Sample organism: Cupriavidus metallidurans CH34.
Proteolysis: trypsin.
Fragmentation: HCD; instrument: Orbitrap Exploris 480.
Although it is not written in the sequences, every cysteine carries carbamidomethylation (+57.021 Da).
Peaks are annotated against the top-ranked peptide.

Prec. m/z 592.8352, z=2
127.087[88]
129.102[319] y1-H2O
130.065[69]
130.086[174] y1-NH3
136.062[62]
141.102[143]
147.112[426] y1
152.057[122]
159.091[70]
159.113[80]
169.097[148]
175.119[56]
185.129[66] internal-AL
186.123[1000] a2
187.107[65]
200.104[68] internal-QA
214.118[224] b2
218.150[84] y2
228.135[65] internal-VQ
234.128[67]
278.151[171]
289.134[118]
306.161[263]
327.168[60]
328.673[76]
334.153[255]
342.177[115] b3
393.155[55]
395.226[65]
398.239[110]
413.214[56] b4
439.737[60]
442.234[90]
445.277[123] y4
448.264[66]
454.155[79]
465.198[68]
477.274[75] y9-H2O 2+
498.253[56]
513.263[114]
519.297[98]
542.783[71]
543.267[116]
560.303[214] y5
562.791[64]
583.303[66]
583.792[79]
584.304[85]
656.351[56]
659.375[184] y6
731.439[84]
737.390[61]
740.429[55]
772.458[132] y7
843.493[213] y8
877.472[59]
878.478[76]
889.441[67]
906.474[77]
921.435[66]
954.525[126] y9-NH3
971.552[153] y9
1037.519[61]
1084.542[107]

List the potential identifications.
NVQALVDNLAK (very strong)

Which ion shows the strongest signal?
The ion a2 gives the peak at m/z 186.123; it corresponds to the first 2 residues (NV), charge 1+, minus CO.